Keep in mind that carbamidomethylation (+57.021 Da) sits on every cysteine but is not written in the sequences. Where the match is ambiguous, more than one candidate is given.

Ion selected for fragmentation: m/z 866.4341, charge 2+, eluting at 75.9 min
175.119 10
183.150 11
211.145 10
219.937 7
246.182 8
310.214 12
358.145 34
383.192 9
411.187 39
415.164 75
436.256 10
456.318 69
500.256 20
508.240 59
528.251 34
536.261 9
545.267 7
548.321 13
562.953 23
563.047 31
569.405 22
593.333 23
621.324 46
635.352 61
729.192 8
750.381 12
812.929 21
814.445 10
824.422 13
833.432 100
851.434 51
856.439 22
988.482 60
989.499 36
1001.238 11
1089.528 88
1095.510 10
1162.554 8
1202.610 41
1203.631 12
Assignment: Q[Deamidated]VMGLITHTDSPYIR - 50% or QVMGLITHTDSPYIR with an M+1 precursor - 40%
The 1 Da shift has two readings: isotope or deamidation.
Observed mass: 1730.854 Da
Explained peaks for the leading candidate:
y1 175.119
y9-H2O²⁺ 536.261
y9²⁺ 545.267
y4 548.321
y5 635.352
y6 750.381
y7-H2O 833.432
y7 851.434
y8 988.482
y9 1089.528
y10 1202.610

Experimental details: Source organism: Homo sapiens. Recorded for this sample: strain: NB4; material: cells; medium: RPMI-1640; method: label-free nanoLC-MS/MS, Q Exactive, Top10 HCD. The digesting enzyme was trypsin. The experiment used HCD for fragmentation.